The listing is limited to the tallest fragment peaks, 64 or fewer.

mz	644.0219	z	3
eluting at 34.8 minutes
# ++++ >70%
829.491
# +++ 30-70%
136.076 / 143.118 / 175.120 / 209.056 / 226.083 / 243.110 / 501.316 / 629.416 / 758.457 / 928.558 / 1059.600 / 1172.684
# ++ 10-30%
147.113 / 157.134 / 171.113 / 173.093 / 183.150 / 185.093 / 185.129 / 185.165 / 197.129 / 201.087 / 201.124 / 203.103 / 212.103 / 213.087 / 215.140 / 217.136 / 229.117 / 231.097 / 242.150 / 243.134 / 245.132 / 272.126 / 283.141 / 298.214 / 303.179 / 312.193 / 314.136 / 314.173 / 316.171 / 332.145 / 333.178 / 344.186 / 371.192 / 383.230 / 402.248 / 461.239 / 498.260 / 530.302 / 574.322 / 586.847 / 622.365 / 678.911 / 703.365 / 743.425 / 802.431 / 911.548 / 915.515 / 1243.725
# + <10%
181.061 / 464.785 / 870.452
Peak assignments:
- 175.120: y1 +R
- 303.179: y2 +Q
- 402.248: y3 +V
- 501.316: y4 +V
- 629.416: y5 +K
- 758.457: y6 +E
- 829.491: y7 +A
- 928.558: y8 +V
- 464.785: y8(2+)
- 1059.600: y9 +M
- 530.302: y9(2+)
- 1172.684: y10 +L
- 586.847: y10(2+)
- 1243.725: y11 +A
- 622.365: y11(2+)
- 678.911: y12(2+) +L
- 743.425: y13(2+) +E
- 243.110: b2 +NQ
- 226.083: b2-17
- 143.118: internal VA-28
- 157.134: internal LA-28
- 171.113: internal VA
- 173.093: internal AE-28
- 185.093: internal TT-18
- 185.129: internal LA
- 201.087: internal AE
- 203.103: internal TT
- 213.087: internal TE-18
- 215.140: internal EL-28
- 217.136: internal LM-28
- 231.097: internal TE
- 243.134: internal EL
- 245.132: internal LM
- 298.214: internal LAL
- 314.136: internal TTE-18
- 314.173: internal ELA
- 316.171: internal ALM
- 332.145: internal TTE
Proposed peptides:
1. NQTTELALMVAEKVVQR: firm
Formula: C82H144N24O27S | Calculated mass: 1929.0353 Da | Precursor mass error: +4.4 ppm | Taxon: Nitrospira moscoviensis | Precursor neutral mass: 1929.044 Da | Order taken from the database: N1-Q2

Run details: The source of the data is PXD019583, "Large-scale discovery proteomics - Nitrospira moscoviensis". The sample originates from Nitrospira moscoviensis. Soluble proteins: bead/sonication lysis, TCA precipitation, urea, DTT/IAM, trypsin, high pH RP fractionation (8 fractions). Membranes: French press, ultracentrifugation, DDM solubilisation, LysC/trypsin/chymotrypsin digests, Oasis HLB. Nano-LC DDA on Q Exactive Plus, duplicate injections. Conditions of this sample: strain: M-1; genome: NZ_CP011801.1; material: cells; medium: NOB mineral salts medium with nitrite; setting: membrane bioreactor, steady state; extract: membrane protein fraction (DDM solubilised). Cleavage enzyme: trypsin.